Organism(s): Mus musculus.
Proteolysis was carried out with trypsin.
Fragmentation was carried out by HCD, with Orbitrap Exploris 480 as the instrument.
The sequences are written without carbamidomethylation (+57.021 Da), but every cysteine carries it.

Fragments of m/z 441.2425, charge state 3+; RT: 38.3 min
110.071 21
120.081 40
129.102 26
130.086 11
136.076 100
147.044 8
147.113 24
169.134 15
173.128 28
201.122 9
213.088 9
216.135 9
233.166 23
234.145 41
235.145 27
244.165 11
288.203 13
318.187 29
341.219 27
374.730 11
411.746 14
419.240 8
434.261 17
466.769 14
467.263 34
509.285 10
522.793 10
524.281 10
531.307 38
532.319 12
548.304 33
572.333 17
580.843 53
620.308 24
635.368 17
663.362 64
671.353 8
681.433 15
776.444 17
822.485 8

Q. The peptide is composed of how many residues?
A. 11 amino acid residues.

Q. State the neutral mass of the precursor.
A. M = (m/z − 1.00728) × 3 = 1320.706 Da.

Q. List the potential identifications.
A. EELQSLLHQPK (firm)

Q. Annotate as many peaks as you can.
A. 467.263 (y_8-NH3^2); 129.102 (y_1-H2O); 147.113 (y_1); 110.071 (imm(H)); 411.746 (y_7^2); 466.769 (y_8-H2O^2); 532.319 (y_9^2); 244.165 (y_2); 130.086 (y_1-NH3); 509.285 (y_4); 822.485 (y_7)